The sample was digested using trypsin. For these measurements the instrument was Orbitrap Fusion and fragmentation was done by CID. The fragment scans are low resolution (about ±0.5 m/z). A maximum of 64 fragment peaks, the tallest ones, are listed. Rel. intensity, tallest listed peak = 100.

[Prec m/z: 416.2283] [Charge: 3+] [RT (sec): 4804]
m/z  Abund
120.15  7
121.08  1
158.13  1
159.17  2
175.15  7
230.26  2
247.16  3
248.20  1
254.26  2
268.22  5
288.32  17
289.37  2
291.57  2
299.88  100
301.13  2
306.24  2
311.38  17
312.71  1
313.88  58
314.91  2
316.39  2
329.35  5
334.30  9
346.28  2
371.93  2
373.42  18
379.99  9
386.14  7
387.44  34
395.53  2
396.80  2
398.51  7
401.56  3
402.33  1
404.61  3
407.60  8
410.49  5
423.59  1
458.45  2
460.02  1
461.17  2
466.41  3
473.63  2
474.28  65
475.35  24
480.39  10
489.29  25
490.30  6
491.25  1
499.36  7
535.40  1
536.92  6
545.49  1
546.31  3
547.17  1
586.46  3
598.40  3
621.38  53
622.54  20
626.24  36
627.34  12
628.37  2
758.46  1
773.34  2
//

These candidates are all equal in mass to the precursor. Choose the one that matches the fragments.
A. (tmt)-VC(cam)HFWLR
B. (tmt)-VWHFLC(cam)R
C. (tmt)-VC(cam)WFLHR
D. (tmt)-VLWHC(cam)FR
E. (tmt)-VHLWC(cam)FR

A. Looking at matched b and y ions, we get 16 for A, 4 for B, 7 for C, 5 for D and 6 for E.

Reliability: very strong
Assigned peaks: 120.15 = F immonium, 175.15 = y1, 288.32 = y2, 311.38 = y4++, 313.88 = b3++, 329.35 = b1, 379.99 = y5++, 387.44 = b4++, 474.28 = y3, 475.35 = y3 13C, 480.39 = b5++, 489.29 = b2, 490.30 = b2 13C, 536.92 = b6++, 598.40 = a3, 621.38 = y4, 622.54 = y4 13C, 626.24 = b3, 627.34 = b3 13C, 758.46 = y5, 773.34 = b4